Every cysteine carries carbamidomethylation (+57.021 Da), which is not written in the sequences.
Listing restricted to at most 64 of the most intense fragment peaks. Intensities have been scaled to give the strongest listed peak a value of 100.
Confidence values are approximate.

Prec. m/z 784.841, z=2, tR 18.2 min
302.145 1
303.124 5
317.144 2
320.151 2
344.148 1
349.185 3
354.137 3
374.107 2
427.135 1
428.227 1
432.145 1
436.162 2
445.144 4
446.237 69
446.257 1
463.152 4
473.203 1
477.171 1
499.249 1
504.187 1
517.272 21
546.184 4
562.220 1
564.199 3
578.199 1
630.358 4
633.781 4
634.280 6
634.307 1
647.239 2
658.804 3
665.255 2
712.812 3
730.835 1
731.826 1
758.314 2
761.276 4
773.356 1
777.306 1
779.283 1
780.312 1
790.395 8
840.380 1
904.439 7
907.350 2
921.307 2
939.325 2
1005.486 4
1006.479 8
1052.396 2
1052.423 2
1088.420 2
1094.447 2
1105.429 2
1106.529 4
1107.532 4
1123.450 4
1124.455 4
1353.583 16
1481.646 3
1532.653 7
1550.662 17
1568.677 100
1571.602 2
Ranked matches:
- SGASCTTNCLAPMAK, probability 99%
Calculated monoisotopic mass: 1567.6793 Da; Intensity explained: 80%; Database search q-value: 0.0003; Measured neutral mass: 1567.667 Da
Annotation:
* 349.19 = y3 +MAK
* 446.24 = y4 +P
* 517.27 = y5 +A
* 630.36 = y6 +L
* 790.40 = y7 +C
* 904.44 = y8 +N
* 1005.49 = y9 +T
* 1106.53 = y10 +T
* 633.78 = y11^2 +C
* 1353.58 = y12 +S
* 712.81 = y13^2 +A
* 1481.65 = y14 +G
* 303.12 = b4
* 463.15 = b5 +C
* 564.20 = b6 +T
* 665.26 = b7 +T
* 779.28 = b8 +N
* 939.33 = b9 +C
* 1052.42 = b10 +L
* 1123.45 = b11 +A
* 428.23 = y4-18
* 773.36 = y7-17
* 445.14 = b5-18
* 546.18 = b6-18
* 647.24 = b7-18
* 761.28 = b8-18
* 921.31 = b9-18
* 1105.43 = b11-18
* 1568.68 = precursor
* 317.14 = internal TTN
* 477.17 = internal CTTN
* 634.28 = y11^2 M+1
* 1107.53 = y10 M+1
* 1124.46 = b11 M+1

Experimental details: Protease for the digest: trypsin.